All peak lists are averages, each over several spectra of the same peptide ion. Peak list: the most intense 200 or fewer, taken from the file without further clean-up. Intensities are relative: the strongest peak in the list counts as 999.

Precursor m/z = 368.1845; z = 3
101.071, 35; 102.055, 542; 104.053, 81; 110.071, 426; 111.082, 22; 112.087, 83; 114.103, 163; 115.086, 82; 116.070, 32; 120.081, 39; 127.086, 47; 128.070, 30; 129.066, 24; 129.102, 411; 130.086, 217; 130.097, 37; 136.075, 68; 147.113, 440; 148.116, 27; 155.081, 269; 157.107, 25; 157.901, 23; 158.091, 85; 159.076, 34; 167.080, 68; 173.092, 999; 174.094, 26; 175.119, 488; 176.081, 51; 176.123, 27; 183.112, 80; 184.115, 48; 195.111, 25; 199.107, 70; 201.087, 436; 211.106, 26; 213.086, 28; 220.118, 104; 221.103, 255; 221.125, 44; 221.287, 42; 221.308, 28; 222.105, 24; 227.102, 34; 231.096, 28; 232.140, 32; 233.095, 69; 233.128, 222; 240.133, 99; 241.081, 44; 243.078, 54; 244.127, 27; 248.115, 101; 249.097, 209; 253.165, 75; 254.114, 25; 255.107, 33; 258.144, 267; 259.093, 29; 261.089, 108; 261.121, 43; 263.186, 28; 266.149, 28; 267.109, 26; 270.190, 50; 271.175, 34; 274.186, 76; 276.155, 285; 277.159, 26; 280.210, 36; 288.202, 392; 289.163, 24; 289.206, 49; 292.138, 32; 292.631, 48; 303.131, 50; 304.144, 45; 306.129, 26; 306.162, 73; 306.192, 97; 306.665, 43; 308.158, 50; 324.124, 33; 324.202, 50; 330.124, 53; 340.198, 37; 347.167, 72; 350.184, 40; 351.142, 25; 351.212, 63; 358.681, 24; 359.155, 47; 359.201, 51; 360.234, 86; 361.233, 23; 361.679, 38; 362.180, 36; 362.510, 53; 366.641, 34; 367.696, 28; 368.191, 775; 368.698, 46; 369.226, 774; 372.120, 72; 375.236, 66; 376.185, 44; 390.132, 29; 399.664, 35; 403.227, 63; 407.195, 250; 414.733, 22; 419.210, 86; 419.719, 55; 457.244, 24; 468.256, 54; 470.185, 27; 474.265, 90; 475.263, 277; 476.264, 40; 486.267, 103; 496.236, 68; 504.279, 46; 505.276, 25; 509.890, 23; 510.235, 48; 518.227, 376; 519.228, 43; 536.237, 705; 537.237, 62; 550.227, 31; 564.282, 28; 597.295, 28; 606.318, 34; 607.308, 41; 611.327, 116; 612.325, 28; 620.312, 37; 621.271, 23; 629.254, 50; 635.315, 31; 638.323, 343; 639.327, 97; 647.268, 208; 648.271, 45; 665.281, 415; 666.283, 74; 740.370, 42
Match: QHPEHADLR (prob. 99%)
Modified residues: none
Chemical formula: C46H71N17O15
Calculated monoisotopic mass: 1101.5316 Da
Intensity explained: 27%
Protein match: Isochorismate synthase MenF (menF, P38051)
Location: 85-93
Species: Escherichia coli
Order taken from the database: Q1-H2
Fragment annotation:
a1 101.071
imm. E 102.055
imm. H 110.071
imm. R-NH3 112.087
y1-H2O 157.107
y1-NH3 158.091
b3-H2O^2+ 173.092
y1 175.119
y1 13C 176.123
b2-H2O 248.115
b2-NH3 249.097
y2-H2O 270.190
y2-NH3 271.175
y2 288.202
y2 13C 289.206
b5-H2O^2+ 306.129
y5^2+ 306.162
y5^2+ 13C 306.665
int. HAD 324.124
y6-H2O^2+ 361.679
y6-H2O^2+ 13C 362.180
precursor-NH3^3+ 362.510
b7-NH3^2+ 399.664
y3 403.227
y7^2+ 419.210
y4-NH3 457.244
y4 474.265
int. PEHAD 550.227
y5 611.327
y5 13C 612.325
y6 740.370

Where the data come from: Organism: Escherichia coli. Fragmentation: HCD.